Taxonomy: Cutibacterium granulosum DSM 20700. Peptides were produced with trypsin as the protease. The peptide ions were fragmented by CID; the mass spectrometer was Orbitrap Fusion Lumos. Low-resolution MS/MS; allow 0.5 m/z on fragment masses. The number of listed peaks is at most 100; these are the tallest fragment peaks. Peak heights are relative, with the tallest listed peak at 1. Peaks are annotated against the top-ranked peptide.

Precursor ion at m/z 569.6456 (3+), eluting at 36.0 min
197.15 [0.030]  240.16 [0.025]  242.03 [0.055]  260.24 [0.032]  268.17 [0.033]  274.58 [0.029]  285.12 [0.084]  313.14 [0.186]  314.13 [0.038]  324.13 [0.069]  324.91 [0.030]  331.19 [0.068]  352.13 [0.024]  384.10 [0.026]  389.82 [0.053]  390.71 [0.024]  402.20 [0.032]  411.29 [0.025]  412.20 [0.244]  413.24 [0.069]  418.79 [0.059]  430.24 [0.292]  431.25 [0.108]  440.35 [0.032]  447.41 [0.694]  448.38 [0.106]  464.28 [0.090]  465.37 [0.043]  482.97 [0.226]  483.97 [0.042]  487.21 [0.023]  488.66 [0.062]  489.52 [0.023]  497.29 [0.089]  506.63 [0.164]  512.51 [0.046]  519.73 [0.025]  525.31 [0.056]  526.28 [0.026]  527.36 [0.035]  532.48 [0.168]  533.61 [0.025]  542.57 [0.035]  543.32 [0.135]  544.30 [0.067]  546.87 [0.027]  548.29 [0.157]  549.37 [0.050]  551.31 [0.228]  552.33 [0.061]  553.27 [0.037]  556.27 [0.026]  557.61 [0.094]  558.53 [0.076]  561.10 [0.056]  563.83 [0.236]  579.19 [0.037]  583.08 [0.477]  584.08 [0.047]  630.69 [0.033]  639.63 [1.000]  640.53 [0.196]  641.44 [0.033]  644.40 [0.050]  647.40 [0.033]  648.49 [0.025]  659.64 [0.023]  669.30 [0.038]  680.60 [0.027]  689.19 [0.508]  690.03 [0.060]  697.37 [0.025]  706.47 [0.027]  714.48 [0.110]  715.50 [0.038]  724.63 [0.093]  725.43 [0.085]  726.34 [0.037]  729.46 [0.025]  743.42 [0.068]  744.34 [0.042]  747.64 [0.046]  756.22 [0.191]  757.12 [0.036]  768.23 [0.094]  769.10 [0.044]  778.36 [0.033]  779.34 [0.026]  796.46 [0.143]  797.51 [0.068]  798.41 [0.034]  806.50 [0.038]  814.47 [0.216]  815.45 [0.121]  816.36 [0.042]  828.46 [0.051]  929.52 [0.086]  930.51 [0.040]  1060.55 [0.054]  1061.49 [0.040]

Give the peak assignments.
- 447.41: y9^2+
- 482.97: y10^2+
- 532.48: y11^2+
- 583.08: y12^2+
- 724.63: y15^2+
- 768.23: y16^2+
- 260.24: b3
- 543.32: b6
- 644.40: b7
- 743.42: b8
- 814.47: b9
- 796.46: b9-H2O
- 313.14: b4-H2O or y3-H2O
- 412.20: b5-H2O or y4-H2O
- 430.24: y4 or b5
- 639.63: y13^2+ or b14^2+
- 689.19: y14^2+ or b15^2+
- 563.83: parent-H2O^3+
- 744.34: b8 M+1
- 797.51: b9-H2O M+1
- 815.45: b9 M+1

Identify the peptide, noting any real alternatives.
GDSAVLTVAGPHTAVGVR
Est. probability: 99%

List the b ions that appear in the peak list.
b3, b6, b7, b8 and b9.

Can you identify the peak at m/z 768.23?
The m/z 768.23 peak is y16^2+, meaning the last 16 residues (SAVLTVAGPHTAVGVR), charge 2+.

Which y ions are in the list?
y9, y10, y11, y12, y15 and y16.

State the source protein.
Riboflavin synthase (L860_12280, A0A9X5LTG4), residues 19 to 36; number of other genes with the same peptide: 2.